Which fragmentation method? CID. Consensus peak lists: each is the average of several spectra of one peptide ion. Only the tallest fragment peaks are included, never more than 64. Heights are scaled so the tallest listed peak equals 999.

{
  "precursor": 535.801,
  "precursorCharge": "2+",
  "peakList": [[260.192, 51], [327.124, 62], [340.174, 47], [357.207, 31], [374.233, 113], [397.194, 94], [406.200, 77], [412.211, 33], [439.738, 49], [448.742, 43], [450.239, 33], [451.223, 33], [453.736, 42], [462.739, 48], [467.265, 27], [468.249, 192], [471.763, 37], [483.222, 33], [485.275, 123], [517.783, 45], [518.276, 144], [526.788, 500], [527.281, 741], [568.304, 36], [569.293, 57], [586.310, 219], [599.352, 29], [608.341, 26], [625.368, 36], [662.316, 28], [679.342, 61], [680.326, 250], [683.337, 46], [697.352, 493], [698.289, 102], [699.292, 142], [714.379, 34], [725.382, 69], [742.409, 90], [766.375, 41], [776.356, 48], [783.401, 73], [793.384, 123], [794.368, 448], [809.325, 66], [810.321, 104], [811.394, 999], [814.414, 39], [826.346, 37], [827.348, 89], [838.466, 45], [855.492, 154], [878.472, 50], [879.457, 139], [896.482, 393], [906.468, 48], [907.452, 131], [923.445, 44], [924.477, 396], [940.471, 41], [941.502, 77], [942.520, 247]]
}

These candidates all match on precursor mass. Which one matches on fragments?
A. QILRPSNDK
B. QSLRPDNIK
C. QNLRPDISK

Choice B (QSLRPDNIK).

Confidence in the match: 99%
Fragment ions: y2 = 260.192 | internal-PDN = 327.124 | b6-H2O^2 = 340.174 | y3-NH3 = 357.207 | y3 = 374.233 | b7-H2O^2 = 397.194 | b7^2 = 406.200 | b8-H2O^2 = 453.736 | b8^2 = 462.739 | b4-H2O = 467.265 | b4-NH3 = 468.249 | y8^2 = 471.763 | internal-RPDN = 483.222 | b4 = 485.275 | prec-H2O^2 = 526.788 | prec-NH3^2 = 527.281 | y5-H2O = 568.304 | y5 = 586.310 | b6-H2O = 679.342 | b6-NH3 = 680.326 | b6 = 697.352 | y6-NH3 = 725.382 | y6 = 742.409 | a7 = 783.401 | b7-H2O = 793.384 | b7-NH3 = 794.368 | b7 = 811.394 | y7-NH3 = 838.466 | y7 = 855.492 | a8 = 896.482 | b8-H2O = 906.468 | b8-NH3 = 907.452 | b8 = 924.477 | y8 = 942.520